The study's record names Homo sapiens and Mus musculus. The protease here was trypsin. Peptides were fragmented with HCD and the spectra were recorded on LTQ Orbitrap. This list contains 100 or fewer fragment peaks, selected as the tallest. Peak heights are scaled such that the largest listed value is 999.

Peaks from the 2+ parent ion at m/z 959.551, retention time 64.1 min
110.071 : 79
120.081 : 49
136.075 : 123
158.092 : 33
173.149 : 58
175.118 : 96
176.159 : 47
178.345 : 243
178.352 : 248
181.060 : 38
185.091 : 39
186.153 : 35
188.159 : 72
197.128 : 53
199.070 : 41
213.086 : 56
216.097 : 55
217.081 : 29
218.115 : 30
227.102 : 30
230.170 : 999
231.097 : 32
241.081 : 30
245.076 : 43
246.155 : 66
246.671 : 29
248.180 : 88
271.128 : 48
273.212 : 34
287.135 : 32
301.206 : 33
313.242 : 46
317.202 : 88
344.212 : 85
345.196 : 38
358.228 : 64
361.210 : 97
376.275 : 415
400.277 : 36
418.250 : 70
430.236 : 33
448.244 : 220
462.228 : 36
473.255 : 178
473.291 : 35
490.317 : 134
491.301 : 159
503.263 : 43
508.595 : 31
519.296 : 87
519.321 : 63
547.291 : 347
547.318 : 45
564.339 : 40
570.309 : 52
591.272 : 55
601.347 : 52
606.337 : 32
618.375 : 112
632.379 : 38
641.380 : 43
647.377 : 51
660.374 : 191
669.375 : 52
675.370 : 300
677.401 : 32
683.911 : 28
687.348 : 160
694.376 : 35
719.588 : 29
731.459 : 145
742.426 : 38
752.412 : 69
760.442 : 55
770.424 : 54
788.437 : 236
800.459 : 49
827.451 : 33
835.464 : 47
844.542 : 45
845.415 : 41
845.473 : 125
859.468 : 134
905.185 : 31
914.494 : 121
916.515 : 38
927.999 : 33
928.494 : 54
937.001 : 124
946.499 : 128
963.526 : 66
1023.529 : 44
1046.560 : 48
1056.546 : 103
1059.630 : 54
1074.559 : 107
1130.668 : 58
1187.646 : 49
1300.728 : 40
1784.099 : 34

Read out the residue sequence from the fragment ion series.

Precursor neutral mass is 1917.087 Da (m/z 959.551, charge state 2+).

Series: y; read from: C-terminus; start: water plus a proton (19.018):
y1 376.275: +357.257 = K(+229.16)
y2 490.317: +114.042 = N
y3 618.375: +128.058 = Q
y4 731.459: +113.084 = L/I
y5 844.542: +113.083 = L/I
y7 1059.630: +215.088 = a gap that fits N + T, or Q + S (order open)
y8 1130.668: +71.038 = A
Mass difference, last y ion to MH+: 787.43 = an open gap

Beginning at a proton (1.007), read the b ions from the N-terminus:
b1 317.202: +316.195 = S with the terminal +229.16
b2 418.250: +101.048 = T
b3 547.291: +129.041 = E
b4 660.374: +113.083 = L/I
b5 788.437: +128.063 = Q
b6 859.468: +71.031 = A
b7 946.499: +87.031 = S
b8 1074.559: +128.060 = Q
b9 1187.646: +113.087 = L/I
b10 1300.728: +113.082 = L/I
The whole peptide (MH+ - H2O) lies 599.36 above the last b ion, matching an open gap

Result: (tmt)-STELQASQILQNK(tmt), 1917.094 Da (calculated). The steps do not tell L from I, so the letters chosen there are not shown by the ladders.

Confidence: very high
Fragment ions: 230.17 = cleaved tag; 287.14 = int QAS; 317.20 = b1; 376.28 = y1; 418.25 = b2; 473.29 = y2-NH3; 490.32 = y2; 519.30 = a3; 547.29 = b3; 601.35 = y3-NH3; 618.38 = y3; 632.38 = a4; 660.37 = b4; 677.40 = y10-H2O 2+; 731.46 = y4; 760.44 = a5; 770.42 = b5-H2O; 788.44 = b5; 844.54 = y5; 859.47 = b6; 928.49 = b7-H2O; 946.50 = b7; 1046.56 = a8; 1056.55 = b8-H2O; 1059.63 = y7; 1074.56 = b8; 1130.67 = y8; 1187.65 = b9; 1300.73 = b10